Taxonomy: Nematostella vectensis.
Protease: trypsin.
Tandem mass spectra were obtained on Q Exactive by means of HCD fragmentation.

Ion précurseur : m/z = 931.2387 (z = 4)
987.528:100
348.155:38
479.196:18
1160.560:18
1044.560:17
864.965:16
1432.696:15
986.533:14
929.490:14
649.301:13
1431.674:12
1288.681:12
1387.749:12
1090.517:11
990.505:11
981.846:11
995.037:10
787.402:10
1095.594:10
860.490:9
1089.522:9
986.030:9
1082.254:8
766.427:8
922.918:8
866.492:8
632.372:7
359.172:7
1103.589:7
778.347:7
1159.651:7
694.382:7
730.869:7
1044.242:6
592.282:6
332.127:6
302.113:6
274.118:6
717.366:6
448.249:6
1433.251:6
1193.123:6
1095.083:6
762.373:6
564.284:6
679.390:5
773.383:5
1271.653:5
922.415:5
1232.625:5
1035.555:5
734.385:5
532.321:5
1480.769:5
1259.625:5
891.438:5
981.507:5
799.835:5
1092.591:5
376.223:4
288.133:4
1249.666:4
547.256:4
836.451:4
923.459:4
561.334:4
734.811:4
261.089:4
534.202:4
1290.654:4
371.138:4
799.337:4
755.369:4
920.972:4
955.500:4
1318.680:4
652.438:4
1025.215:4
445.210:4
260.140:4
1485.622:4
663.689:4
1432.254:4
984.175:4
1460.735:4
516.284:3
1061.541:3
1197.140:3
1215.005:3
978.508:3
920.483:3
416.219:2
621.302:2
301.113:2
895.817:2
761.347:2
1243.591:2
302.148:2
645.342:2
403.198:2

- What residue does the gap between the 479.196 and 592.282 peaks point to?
  They sit 113.086 apart, and that matches leucine or isoleucine (L/I) (residue mass 113.084).

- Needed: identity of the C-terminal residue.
  R, that is, arginine.

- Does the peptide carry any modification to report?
  Negative.

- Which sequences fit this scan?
  1. FAEMIGIPPMHLSDIVIEGGNIVENGKDIAITTAR [99%]

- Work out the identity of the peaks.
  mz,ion
987.53,y28^3+
348.16,b3
479.20,b4
864.97,y17^2+
986.53,y19^2+ iso1
929.49,y18^2+
649.30,b6
1288.68,y12
1387.75,y13
860.49,y8
986.03,y19^2+
632.37,y6
1159.65,y11
694.38,y13^2+
1044.24,y30^3+
592.28,b5
332.13,int(AEM)
448.25,y4
1193.12,y23^2+
762.37,b7
564.28,a5
1271.65,y12-NH3
1035.56,y20^2+
734.39,a7
1480.77,y28^2+
1249.67,y24^2+
836.45,y16^2+
561.33,y5
261.09,int(EM)
920.97,y18-NH3^2+
1025.22,y29^3+
445.21,int(AEMI)
1432.25,y27^2+
920.48,y18-H2O^2+
621.30,a6
301.11,int(ENG)

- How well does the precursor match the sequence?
  A theoretical m/z of 931.2378 puts the error at +1.0 ppm.

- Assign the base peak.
  m/z 987.528 corresponds to y28^3+, i.e. the last 28 residues (PPMHLSDIVIEGGNIVENGKDIAITTAR), charge 3+.

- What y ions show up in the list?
  y4, y5, y6, y8, y11, y12, y13, y16, y17, y18, y19, y20, y23, y24, y27, y28, y29 and y30.